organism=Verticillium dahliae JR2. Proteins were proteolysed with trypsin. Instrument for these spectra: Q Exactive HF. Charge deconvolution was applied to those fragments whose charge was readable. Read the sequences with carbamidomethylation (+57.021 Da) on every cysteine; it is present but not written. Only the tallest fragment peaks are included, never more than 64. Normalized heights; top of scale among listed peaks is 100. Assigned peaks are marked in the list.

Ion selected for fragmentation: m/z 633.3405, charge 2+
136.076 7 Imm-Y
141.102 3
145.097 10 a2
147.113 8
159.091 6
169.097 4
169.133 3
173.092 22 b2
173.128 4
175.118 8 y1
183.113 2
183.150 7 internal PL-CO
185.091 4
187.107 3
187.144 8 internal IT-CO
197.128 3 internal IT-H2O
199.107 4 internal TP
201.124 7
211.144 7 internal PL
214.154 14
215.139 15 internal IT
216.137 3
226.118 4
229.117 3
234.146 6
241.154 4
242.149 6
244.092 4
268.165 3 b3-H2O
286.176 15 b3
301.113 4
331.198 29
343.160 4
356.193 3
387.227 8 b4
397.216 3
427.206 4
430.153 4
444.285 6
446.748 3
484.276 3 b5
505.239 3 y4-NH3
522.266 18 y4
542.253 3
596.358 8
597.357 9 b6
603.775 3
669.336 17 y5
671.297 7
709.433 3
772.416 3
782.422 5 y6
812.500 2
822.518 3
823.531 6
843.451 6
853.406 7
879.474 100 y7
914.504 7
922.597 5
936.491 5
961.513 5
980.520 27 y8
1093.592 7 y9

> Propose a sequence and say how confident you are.
* TAITPLFPYSR: fairly high, 90%

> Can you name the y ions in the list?
y1, y4, y5, y6, y7, y8 and y9.

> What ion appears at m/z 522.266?
The peak at m/z 522.266 belongs to y4, i.e. the last 4 residues (PYSR), charge 1+.

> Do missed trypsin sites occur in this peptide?
None.